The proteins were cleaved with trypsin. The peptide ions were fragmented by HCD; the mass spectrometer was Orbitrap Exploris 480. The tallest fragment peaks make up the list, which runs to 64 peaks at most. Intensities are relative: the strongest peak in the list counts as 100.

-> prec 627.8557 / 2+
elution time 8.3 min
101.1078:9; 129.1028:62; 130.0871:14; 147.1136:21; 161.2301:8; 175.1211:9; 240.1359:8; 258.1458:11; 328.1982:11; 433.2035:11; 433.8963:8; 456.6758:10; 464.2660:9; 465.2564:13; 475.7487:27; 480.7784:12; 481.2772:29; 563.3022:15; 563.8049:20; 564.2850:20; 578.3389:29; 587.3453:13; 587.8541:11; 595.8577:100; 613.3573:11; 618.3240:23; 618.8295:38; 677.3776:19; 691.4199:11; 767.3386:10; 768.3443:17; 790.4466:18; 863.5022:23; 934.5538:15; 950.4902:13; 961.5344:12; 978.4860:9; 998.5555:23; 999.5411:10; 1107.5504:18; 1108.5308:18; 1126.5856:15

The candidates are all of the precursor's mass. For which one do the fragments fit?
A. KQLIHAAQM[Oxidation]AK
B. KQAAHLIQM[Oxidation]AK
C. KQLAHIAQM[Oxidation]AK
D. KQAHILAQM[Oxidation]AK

Result: D, KQAHILAQM[Oxidation]AK.

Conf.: very high
Interpreted peaks: 101.1078 = a1; 129.1028 = y1-H2O; 130.0871 = y1-NH3; 147.1136 = y1; 240.1359 = b2-NH3; 328.1982 = b3; 464.2660 = y8^2; 465.2564 = b4; 563.8049 = y10^2; 564.2850 = y5; 578.3389 = b5; 595.8577 = prec-CH4SO^2; 677.3776 = y6; 691.4199 = b6; 790.4466 = y7; 998.5555 = y9; 1126.5856 = y10